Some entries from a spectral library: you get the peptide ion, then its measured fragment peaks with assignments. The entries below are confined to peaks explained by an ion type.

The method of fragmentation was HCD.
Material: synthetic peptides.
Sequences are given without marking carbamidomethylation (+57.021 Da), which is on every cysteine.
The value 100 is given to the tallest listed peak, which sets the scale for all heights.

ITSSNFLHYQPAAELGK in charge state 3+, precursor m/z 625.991
187.144 18 a2
197.128 2 b2-H2O
215.138 24 b2
284.160 2 b3-H2O
317.218 1 y3
343.197 1 y7++
554.614 1 y15+++
557.287 2 y10++
588.294 3 y16+++
596.291 2 b10++
613.833 2 y11++
619.987 10 precursor-H2O+++
620.320 13 precursor-NH3+++
685.387 6 y7
687.365 2 y12++
744.383 4 y13++
787.900 9 y14++
822.411 3 y15-H2O++
822.909 3 y15-NH3++
831.416 100 y15++
872.936 2 y16-H2O++
873.436 3 y16-H2O++ isotope
881.940 39 y16++
976.508 1 y9
1113.566 1 y10
P(correct): 99%